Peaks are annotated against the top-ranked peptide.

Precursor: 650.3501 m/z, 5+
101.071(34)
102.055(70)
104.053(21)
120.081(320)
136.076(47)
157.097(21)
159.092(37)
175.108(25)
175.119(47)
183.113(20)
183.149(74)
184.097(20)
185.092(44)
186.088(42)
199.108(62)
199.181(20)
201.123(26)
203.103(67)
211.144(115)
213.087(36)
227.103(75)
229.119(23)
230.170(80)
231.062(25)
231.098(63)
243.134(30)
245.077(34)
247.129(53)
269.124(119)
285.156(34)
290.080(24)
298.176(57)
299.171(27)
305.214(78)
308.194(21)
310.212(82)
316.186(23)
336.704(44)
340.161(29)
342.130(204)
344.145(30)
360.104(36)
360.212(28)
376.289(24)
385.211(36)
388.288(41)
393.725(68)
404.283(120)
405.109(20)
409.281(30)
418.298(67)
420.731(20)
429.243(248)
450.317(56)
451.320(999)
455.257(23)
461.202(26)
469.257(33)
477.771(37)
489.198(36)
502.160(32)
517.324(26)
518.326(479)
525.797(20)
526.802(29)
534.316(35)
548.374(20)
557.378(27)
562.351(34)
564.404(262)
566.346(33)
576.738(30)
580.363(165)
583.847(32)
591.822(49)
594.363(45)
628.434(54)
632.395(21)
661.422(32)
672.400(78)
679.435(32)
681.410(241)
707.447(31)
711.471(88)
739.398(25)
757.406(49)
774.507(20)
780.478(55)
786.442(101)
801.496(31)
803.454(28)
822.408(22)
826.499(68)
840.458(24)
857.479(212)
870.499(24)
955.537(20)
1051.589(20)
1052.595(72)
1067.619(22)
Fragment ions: imm. Q at 101.071 | imm. E at 102.055 | imm. F at 120.081 | VG internal at 157.097 | PL-CO internal at 183.149 | NA internal at 186.088 | PE-CO internal at 199.108 | LD-CO internal at 201.123 | PL internal at 211.144 | PE internal at 227.103 | LD internal at 229.119 | DD internal at 231.062 | DE internal at 245.077 | NPG internal at 269.124 | VGQ internal at 285.156 | EC[Carbamidomethyl] internal at 290.080 | GQL internal at 299.171 | tag ion at 305.214 | PLV internal at 310.212 | PGNA internal at 340.161 | PED internal at 342.130 | LDD internal at 344.145 | DDE internal at 360.104 | a1 at 376.289 | b1 at 404.283 | DEC[Carbamidomethyl] internal at 405.109 | PLVV internal at 409.281 | y1 at 451.320 | PEDF internal at 489.198 | DEC[Carbamidomethyl]P internal at 502.160 | b2 at 518.326 | y6(2+) at 526.802 | y2 at 564.404 | PLVVGQ internal at 594.363 | b4 at 672.400 | y3 at 711.471 | b5 at 786.442 | y4 at 826.499 | b6-NH3 at 840.458 | b6 at 857.479 | y5 at 955.537 | y6 at 1052.595 | b8 at 1067.619
Candidates: {"[TMTpro]-VNPGNAPLVVGQLLDDEC[Carbamidomethyl]PEDFIK[TMTpro]": "99%"}
PTMs: a TMTpro tag on the N-terminus, carbamidomethylation on C18 and a TMTpro tag on K24
Elemental formula: C132[13C]14H233N31[15N]4O45S
Monoisotopic mass: 3246.7092 Da
Explained intensity: 63%
Bonds covered: 12 of 23
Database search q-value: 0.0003
Neutral mass: 3246.714 Da
Residues whose order the peaks leave open: P3-G4, P7-L8, V9-C18

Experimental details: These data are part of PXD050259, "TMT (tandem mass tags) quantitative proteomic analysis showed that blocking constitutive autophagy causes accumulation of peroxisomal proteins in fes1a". The biological source of the sample is Arabidopsis thaliana. Sample conditions: material: seedlings; medium: MS solid medium. Enzyme used for proteolysis: trypsin. Fragmentation by HCD; spectra measured on Q Exactive HF.